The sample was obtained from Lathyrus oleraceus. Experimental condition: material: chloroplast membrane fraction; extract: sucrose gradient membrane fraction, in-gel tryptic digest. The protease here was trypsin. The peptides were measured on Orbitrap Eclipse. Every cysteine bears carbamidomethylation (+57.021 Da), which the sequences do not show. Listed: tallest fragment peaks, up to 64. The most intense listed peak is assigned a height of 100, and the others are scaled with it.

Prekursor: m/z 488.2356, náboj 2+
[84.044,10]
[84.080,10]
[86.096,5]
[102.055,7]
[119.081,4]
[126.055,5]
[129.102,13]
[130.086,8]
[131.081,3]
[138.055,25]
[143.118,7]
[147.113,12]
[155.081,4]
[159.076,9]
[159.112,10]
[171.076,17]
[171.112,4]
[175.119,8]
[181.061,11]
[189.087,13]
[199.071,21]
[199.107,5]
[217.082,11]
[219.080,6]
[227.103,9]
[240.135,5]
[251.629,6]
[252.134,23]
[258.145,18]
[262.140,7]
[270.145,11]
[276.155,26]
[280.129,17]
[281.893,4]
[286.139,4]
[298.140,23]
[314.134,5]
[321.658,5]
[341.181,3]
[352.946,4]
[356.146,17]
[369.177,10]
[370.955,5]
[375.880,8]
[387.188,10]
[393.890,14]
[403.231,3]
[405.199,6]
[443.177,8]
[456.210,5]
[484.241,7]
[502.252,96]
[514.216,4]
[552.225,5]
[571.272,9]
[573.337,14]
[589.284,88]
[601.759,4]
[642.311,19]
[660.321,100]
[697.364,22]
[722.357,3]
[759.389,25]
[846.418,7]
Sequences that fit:
1) ESVASPEEK: 99%
Modifications: none; Elemental formula: C40H66N10O18; Mass error: +1.0 ppm; Matched intensity: 72%; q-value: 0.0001; From protein: transaldolase (KIW84_042157, A0A9D5AMD5); Location: 320-328; Taxon: Pisum sativum; Measured neutral mass: 974.457 Da
Peak labels: 660.321 -> y(6) | 502.252 -> y(4) | 589.284 -> y(5) | 276.155 -> y(2) | 759.389 -> y(7) | 298.140 -> b(3)-H2O | 199.071 -> b(2)-H2O | 642.311 -> y(6)-H2O | 258.145 -> y(2)-H2O | 356.146 -> int PEE | 129.102 -> y(1)-H2O | 189.087 -> a(2) | 147.113 -> y(1) | 217.082 -> b(2) | 369.177 -> b(4)-H2O | 84.080 -> imm(K-NH3) | 387.188 -> b(4) | 84.044 -> imm(E-H2O) | 571.272 -> b(6) | 227.103 -> int PE | 159.076 -> int AS | 130.086 -> y(1)-NH3 | 443.177 -> int SPEE | 484.241 -> y(4)-H2O | 846.418 -> y(8) | 143.118 -> int VA-CO | 102.055 -> a(1) | 251.629 -> y(4) 2+ | 405.199 -> y(3) | 456.210 -> b(5)-H2O | 199.107 -> int PE-CO | 321.658 -> y(6)-H2O 2+ | 314.134 -> int SPE | 286.139 -> y(5)-H2O 2+ | 171.112 -> int VA | 131.081 -> int AS-CO